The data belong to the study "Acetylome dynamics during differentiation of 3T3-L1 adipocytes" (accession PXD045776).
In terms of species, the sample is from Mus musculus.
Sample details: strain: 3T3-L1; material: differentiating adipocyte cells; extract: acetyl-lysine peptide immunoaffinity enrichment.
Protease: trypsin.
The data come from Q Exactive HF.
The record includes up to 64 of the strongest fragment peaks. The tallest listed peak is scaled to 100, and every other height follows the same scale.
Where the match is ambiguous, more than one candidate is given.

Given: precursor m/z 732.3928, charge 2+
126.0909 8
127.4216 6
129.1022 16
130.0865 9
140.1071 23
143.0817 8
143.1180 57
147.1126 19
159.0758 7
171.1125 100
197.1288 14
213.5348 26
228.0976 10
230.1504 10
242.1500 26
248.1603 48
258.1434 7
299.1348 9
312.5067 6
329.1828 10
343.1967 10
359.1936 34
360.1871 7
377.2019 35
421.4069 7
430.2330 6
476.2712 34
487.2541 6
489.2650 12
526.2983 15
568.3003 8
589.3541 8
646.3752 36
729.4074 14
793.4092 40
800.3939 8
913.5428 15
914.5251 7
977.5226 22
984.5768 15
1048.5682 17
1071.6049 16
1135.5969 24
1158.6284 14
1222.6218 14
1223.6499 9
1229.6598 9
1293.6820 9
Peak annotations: y1 +K 147.11, y2 +T 248.16, y3 +E 377.20, y4 +V 476.27, y5 +L 589.35, y6 +G 646.38, y7 +M(ox) 793.41, y8 +K(prop) 977.52, y8++ 489.27, y9 +A 1048.57, y10 +S 1135.60, y10++ 568.30, y11 +S 1222.62, y12 +A 1293.68, b2 +VA 171.11, b3 +A 242.15, b4 +S 329.18, b6 +SA 487.25, y1-H2O 129.10, y1-NH3 130.09, y2-H2O 230.15, y3-H2O 359.19, y7-CH4SO 729.41, y9-CH4SO 984.58, y10-CH4SO 1071.60, y11-CH4SO 1158.63, b8-H2O 800.39, a2 143.12, int(AA) 143.08, int(AS) 159.08, int(SAK(prop)) 343.20
Proposed peptides:
* VAASSAK(prop)M(ox)GLVETK: 90%
Modified residues: propionylation on K7 and oxidation on M8
Calculated monoisotopic mass: 1462.7701 Da
Cleavages seen: 12 of 13
Organism: Mus musculus
Precursor neutral mass: 1462.771 Da
Residues the ladder does not order: V1-A2